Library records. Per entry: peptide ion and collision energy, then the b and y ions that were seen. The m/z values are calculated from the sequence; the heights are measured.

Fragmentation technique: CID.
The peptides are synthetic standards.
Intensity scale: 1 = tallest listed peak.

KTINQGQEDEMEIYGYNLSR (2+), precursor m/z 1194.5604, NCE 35
872.426(1.00)[y7]  709.363(0.71)[y6]  1374.636(0.65)[y11]  985.510(0.55)[y8]  1014.485(0.49)[b9]
1114.553(0.37)[y9]  1489.663(0.35)[y12]  1245.593(0.33)[y10]  1803.785(0.33)[y15]  1130.513(0.29)[y19(2+)]
1516.695(0.27)[b13]  1618.705(0.22)[y13]  1403.611(0.19)[b12]  1679.758(0.18)[b14]  489.278(0.15)[y4]
1143.528(0.14)[b10]  652.341(0.13)[y5]  899.458(0.10)[b8]  1274.568(0.10)[b11]  1746.764(0.07)[y14]
1899.843(0.07)[b16]  1931.844(0.05)[y16]  770.416(0.05)[b7]  1736.780(0.04)[b15]  457.277(0.04)[b4]
375.235(0.04)[y3]  966.426(0.04)[y16(2+)]  642.357(0.04)[b6]  585.336(0.04)[b5]  1079.989(0.02)[y18(2+)]
809.856(0.01)[y13(2+)]  1007.447(0.01)[b17(2+)]  902.396(0.01)[y15(2+)]  702.309(0.01)[b12(2+)]  950.425(0.01)[b16(2+)]
572.267(0.01)[b10(2+)]  745.335(0.01)[y12(2+)]  1107.505(0.01)[b19(2+)]  840.383(0.01)[b14(2+)]  343.234(0.01)[b3]
758.851(0.01)[b13(2+)]

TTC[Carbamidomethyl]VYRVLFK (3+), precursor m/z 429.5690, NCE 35
542.802(1.00)[y8(2+)]  593.326(0.19)[y9(2+)]  203.103(0.07)[b2]  462.787(0.07)[y7(2+)]  413.253(0.04)[y6(2+)]
407.265(0.01)[y3]  391.187(0.01)[b6(2+)]  570.797(0.01)[b9(2+)]  506.334(0.01)[y4]  331.721(0.01)[y5(2+)]
294.181(0.01)[y2]  497.263(0.01)[b8(2+)]  147.113(0.01)[y1]  204.136(0.01)[y3(2+)]  462.202(0.01)[b4]
363.133(0.01)[b3]  440.721(0.01)[b7(2+)]  781.366(0.01)[b6]  825.498(0.01)[y6]  993.519(0.01)[b8]
625.265(0.01)[b5]  880.435(0.01)[b7]  662.435(0.01)[y5]  924.567(0.01)[y7]

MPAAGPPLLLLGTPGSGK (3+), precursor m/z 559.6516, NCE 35
961.554(1.00)[b10]  848.470(0.95)[b9]  603.310(0.37)[y7]  735.386(0.32)[b8]  716.394(0.27)[y8]
773.454(0.08)[y17(2+)]  415.243(0.06)[y9(2+)]  445.241(0.05)[y5]  371.175(0.05)[b4]  428.196(0.04)[b5]
528.327(0.04)[y11(2+)]  525.249(0.03)[b6]  1074.638(0.03)[b11]  300.138(0.03)[b3]  358.701(0.03)[y8(2+)]
348.188(0.03)[y4]  229.101(0.02)[b2]  829.478(0.02)[y9]  724.927(0.02)[y16(2+)]  625.379(0.01)[y13(2+)]
622.302(0.01)[b7]  204.134(0.01)[y2]  291.166(0.01)[y3]  223.124(0.01)[y5(2+)]  942.562(0.01)[y10]
689.409(0.01)[y15(2+)]  302.158(0.01)[y7(2+)]  273.648(0.01)[y6(2+)]  1232.707(0.01)[b13]  1131.659(0.01)[b12]
1055.646(0.01)[y11]

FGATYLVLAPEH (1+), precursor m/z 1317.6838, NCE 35
936.519(1.00)[b9]  865.482(0.33)[b8]  566.293(0.33)[y5]  453.209(0.22)[y4]  778.446(0.20)[y7]
665.362(0.17)[y6]  752.398(0.16)[b7]  382.172(0.12)[y3]  1162.614(0.11)[b11]  653.329(0.08)[b6]
1113.594(0.05)[y10]  1042.557(0.05)[y9]  941.509(0.05)[y8]  1033.572(0.03)[b10]  540.245(0.02)[b5]
1170.615(0.01)[y11]  377.182(0.01)[b4]

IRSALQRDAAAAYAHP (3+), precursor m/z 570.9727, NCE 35
729.894(1.00)[b14(2+)]  798.424(0.48)[b15(2+)]  694.376(0.27)[b13(2+)]  799.413(0.08)[y15(2+)]  470.770(0.07)[b8(2+)]
612.844(0.06)[b12(2+)]  721.363(0.04)[y14(2+)]  558.267(0.03)[y5]  771.378(0.02)[y8]  541.807(0.02)[b10(2+)]
253.130(0.02)[y2]  487.230(0.02)[y4]  541.346(0.01)[b5]  642.328(0.01)[y12(2+)]  577.325(0.01)[b11(2+)]
413.256(0.01)[b7(2+)]  428.262(0.01)[b4]  669.404(0.01)[b6]  629.304(0.01)[y6]  506.288(0.01)[b9(2+)]
270.192(0.01)[b2]  700.341(0.01)[y7]  324.167(0.01)[y3]  886.405(0.01)[y9]  940.532(0.01)[b8]
357.224(0.01)[b3]  443.706(0.01)[y9(2+)]  585.786(0.01)[y11(2+)]  244.119(0.01)[y4(2+)]  386.193(0.01)[y8(2+)]
315.156(0.01)[y6(2+)]  825.505(0.01)[b7]  271.176(0.01)[b5(2+)]  1441.718(0.01)[y14]  350.674(0.01)[y7(2+)]
335.206(0.01)[b6(2+)]  1224.681(0.01)[b12]  1458.781(0.01)[b14]  1082.607(0.01)[b10]  1042.506(0.01)[y10]
1153.644(0.01)[b11]  1011.569(0.01)[b9]

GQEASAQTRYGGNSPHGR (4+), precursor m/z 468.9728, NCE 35
496.575(1.00)[y14(3+)]  603.779(0.45)[b12(2+)]  186.087(0.19)[b2]  601.295(0.14)[y11(2+)]  443.885(0.12)[y12(3+)]
401.199(0.09)[y11(3+)]  315.130(0.09)[b3]  315.483(0.09)[y9(3+)]  386.167(0.09)[b4]  544.236(0.07)[b6]
369.199(0.07)[y3]  391.189(0.06)[y8(2+)]  566.924(0.06)[b17(3+)]  665.324(0.05)[y12(2+)]  553.284(0.04)[y5]
367.516(0.04)[y10(3+)]  550.771(0.03)[y10(2+)]  700.843(0.03)[y13(2+)]  175.119(0.02)[y1]  334.167(0.02)[y6(2+)]
233.630(0.01)[y4(2+)]  667.327(0.01)[y6]  362.678(0.01)[y7(2+)]  605.954(0.01)[y17(3+)]  672.295(0.01)[b7]
185.100(0.01)[y5(3+)]  185.103(0.01)[y3(2+)]  724.349(0.01)[y7]  223.114(0.01)[y6(3+)]  232.140(0.01)[y2]
242.121(0.01)[y7(3+)]  472.720(0.01)[y9(2+)]  473.199(0.01)[b5]  704.316(0.01)[b14(2+)]  781.370(0.01)[y8]
261.128(0.01)[y8(3+)]  773.342(0.01)[b8]  277.146(0.01)[y5(2+)]  849.883(0.01)[b17(2+)]  752.842(0.01)[b15(2+)]
156.089(0.01)[y4(3+)]  467.564(0.01)[y13(3+)]  821.372(0.01)[b16(2+)]  466.252(0.01)[y4]  944.433(0.01)[y9]
1100.534(0.01)[y10]

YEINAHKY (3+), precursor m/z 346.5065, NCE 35
373.203(1.00)[y6(2+)]  428.719(0.61)[b7(2+)]  437.725(0.47)[y7(2+)]  293.113(0.20)[b2]  364.672(0.07)[b6(2+)]
182.081(0.06)[y1]  316.661(0.04)[y5(2+)]  518.272(0.03)[y4]  447.235(0.03)[y3]  632.315(0.03)[y5]
310.176(0.02)[y2]  224.121(0.01)[y3(2+)]  406.197(0.01)[b3]  520.240(0.01)[b4]  259.640(0.01)[y4(2+)]
591.277(0.01)[b5]  728.336(0.01)[b6]  745.399(0.01)[y6]

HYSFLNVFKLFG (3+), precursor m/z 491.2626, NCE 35
611.355(1.00)[y5]  431.216(0.85)[b7(2+)]  469.279(0.62)[y8(2+)]  412.737(0.48)[y7(2+)]  762.357(0.45)[b6]
464.287(0.31)[y4]  625.340(0.27)[b10(2+)]  381.682(0.25)[b6(2+)]  710.424(0.20)[y6]  324.661(0.19)[b5(2+)]
698.874(0.19)[b11(2+)]  648.314(0.18)[b5]  355.715(0.16)[y6(2+)]  535.230(0.15)[b4]  306.181(0.06)[y5(2+)]
861.425(0.06)[b7]  824.466(0.05)[y7]  223.108(0.05)[y2]  568.798(0.03)[b9(2+)]  388.162(0.03)[b3]
336.192(0.02)[y3]  667.861(0.02)[y11(2+)]  301.130(0.02)[b2]  1008.494(0.01)[b8]  268.119(0.01)[b4(2+)]
504.751(0.01)[b8(2+)]  586.329(0.01)[y10(2+)]

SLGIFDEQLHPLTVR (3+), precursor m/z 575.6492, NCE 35
762.912(1.00)[y13(2+)]  677.859(0.84)[y11(2+)]  604.325(0.11)[y10(2+)]  371.229(0.09)[b4]  201.123(0.07)[b2]
734.401(0.07)[y12(2+)]  258.145(0.06)[b3]  418.261(0.05)[y7(2+)]  546.812(0.05)[y9(2+)]  518.297(0.02)[b5]
585.372(0.02)[y5]  175.119(0.01)[y1]  361.719(0.01)[y6(2+)]  482.290(0.01)[y8(2+)]  633.324(0.01)[b6]
619.314(0.01)[b11(2+)]  488.319(0.01)[y4]  775.914(0.01)[b14(2+)]  1003.509(0.01)[b9]  722.431(0.01)[y6]
375.235(0.01)[y3]  726.380(0.01)[b13(2+)]  819.454(0.01)[y14(2+)]  274.187(0.01)[y2]  570.788(0.01)[b10(2+)]
835.515(0.01)[y7]  890.425(0.01)[b8]  1140.568(0.01)[b10]  963.573(0.01)[y8]  1207.643(0.01)[y10]
1350.705(0.01)[b12]  293.190(0.01)[y5(2+)]

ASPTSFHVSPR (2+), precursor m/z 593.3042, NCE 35
359.204(1.00)[y3]  827.405(0.66)[b8]  829.432(0.58)[y7]  742.399(0.54)[y6]  458.272(0.54)[y4]
557.786(0.47)[y10(2+)]  595.331(0.42)[y5]  1027.532(0.31)[y9]  728.336(0.27)[b7]  930.479(0.27)[y8]
415.219(0.21)[y7(2+)]  272.172(0.21)[y2]  914.437(0.18)[b9]  298.169(0.04)[y5(2+)]  357.177(0.04)[b4]
444.209(0.03)[b5]  175.119(0.02)[y1]  371.703(0.02)[y6(2+)]  1011.489(0.02)[b10]  256.129(0.01)[b3]
1114.564(0.01)[y10]  364.672(0.01)[b7(2+)]  465.743(0.01)[y8(2+)]  414.206(0.01)[b8(2+)]  591.277(0.01)[b6]

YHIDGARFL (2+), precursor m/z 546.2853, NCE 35
791.441(1.00)[y7]  301.130(0.80)[b2]  678.357(0.63)[y6]  414.214(0.50)[b3]  464.754(0.30)[y8(2+)]
480.738(0.28)[b8(2+)]  529.241(0.21)[b4]  563.330(0.20)[y5]  506.309(0.04)[y4]  407.204(0.03)[b7(2+)]
396.224(0.02)[y7(2+)]  813.400(0.02)[b7]  960.469(0.02)[b8]  586.262(0.02)[b5]  435.271(0.01)[y3]
279.170(0.01)[y2]  657.299(0.01)[b6]  265.124(0.01)[b4(2+)]  329.153(0.01)[b6(2+)]  928.500(0.01)[y8]
282.169(0.01)[y5(2+)]

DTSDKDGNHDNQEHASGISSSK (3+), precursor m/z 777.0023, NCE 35
834.372(1.00)[y16(2+)]  622.797(0.66)[y12(2+)]  736.384(0.60)[y8]  873.442(0.58)[y9]  891.885(0.47)[y17(2+)]
832.830(0.41)[b15(2+)]  833.327(0.41)[b8]  665.346(0.41)[y7]  955.933(0.31)[y18(2+)]  662.263(0.30)[b6]
1085.413(0.29)[b10]  1002.485(0.25)[y10]  728.782(0.24)[b13(2+)]  1048.431(0.22)[b20(2+)]  961.399(0.22)[b18(2+)]
680.310(0.20)[y13(2+)]  437.225(0.20)[y9(2+)]  970.386(0.18)[b9]  1013.446(0.16)[y19(2+)]  1091.947(0.16)[b21(2+)]
408.209(0.15)[y4]  578.314(0.13)[y6]  664.261(0.12)[b12(2+)]  797.312(0.12)[b14(2+)]  719.284(0.09)[b7]
547.236(0.09)[b5]  876.346(0.08)[b16(2+)]  1244.587(0.07)[y12]  543.210(0.07)[b10(2+)]  1130.544(0.06)[y11]
521.293(0.06)[y5]  321.177(0.06)[y3]  904.857(0.06)[b17(2+)]  1199.456(0.04)[b11]  1456.557(0.04)[b13]
419.141(0.04)[b4]  1359.614(0.03)[y13]  331.635(0.03)[b6(2+)]  805.861(0.02)[y15(2+)]  565.775(0.02)[y11(2+)]
501.746(0.02)[y10(2+)]  234.145(0.01)[y2]  333.177(0.01)[y7(2+)]

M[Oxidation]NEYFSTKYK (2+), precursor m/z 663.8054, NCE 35
936.483(1.00)[y7]  773.419(0.74)[y6]  626.351(0.57)[y5]  391.128(0.54)[b3]  1065.525(0.39)[y8]
262.086(0.35)[b2]  310.176(0.33)[y2]  1180.498(0.29)[b9]  554.192(0.27)[b4]  590.288(0.24)[y9(2+)]
590.753(0.24)[b9(2+)]  539.319(0.23)[y4]  701.260(0.21)[b5]  438.271(0.14)[y3]  1017.435(0.11)[b8]
387.213(0.09)[y6(2+)]  533.266(0.08)[y8(2+)]  889.340(0.07)[b7]  788.292(0.07)[b6]  1179.568(0.07)[y9]

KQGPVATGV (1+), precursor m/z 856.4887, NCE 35
600.335(1.00)[y7]  682.388(0.85)[b7]  581.341(0.75)[b6]  728.394(0.59)[y8]  543.314(0.36)[y6]
739.410(0.32)[b8]  510.303(0.24)[b5]  347.193(0.15)[y4]  411.235(0.06)[b4]  276.155(0.03)[y3]
257.161(0.03)[b2]  314.182(0.01)[b3]